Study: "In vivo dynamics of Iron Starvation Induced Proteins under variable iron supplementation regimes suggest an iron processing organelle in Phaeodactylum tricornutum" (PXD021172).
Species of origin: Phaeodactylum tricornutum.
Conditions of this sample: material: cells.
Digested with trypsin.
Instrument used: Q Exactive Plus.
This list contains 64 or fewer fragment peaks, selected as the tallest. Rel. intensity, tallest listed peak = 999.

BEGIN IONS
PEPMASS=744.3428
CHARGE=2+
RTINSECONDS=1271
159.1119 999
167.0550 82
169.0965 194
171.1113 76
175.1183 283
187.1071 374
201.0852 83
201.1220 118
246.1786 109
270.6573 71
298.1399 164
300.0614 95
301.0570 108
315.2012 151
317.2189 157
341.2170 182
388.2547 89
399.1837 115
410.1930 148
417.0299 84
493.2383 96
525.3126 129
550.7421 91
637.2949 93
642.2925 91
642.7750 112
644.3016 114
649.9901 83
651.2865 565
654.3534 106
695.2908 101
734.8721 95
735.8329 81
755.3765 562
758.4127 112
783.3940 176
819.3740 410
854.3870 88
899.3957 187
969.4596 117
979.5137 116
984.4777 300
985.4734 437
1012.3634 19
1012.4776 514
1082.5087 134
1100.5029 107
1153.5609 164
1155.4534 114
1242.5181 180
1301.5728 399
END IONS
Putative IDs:
1) SVSNDW[Oxidation]EEHAAVK 0.90
Mods: oxidation on W6
Formula: C63H94N18O24
Calculated monoisotopic mass: 1486.6688 Da
Source protein: Heat shock protein 90 (Q5DK78)
Precursor neutral mass: 1486.671 Da
Stretches of unproven order: S1-V2, S3-N4, V12-K13
Peak identities:
159.1119	a2
169.0965	b2-H2O
171.1113	int(AV)
187.1071	b2
246.1786	y2
317.2189	y3
388.2547	y4
493.2383	y8++
525.3126	y5
642.2925	y11-H2O++
642.7750	y11-NH3++
651.2865	y11++
654.3534	y6
735.8329	precursor-NH3++
783.3940	y7
985.4734	y8
1100.5029	y9
1242.5181	b11
1301.5728	y11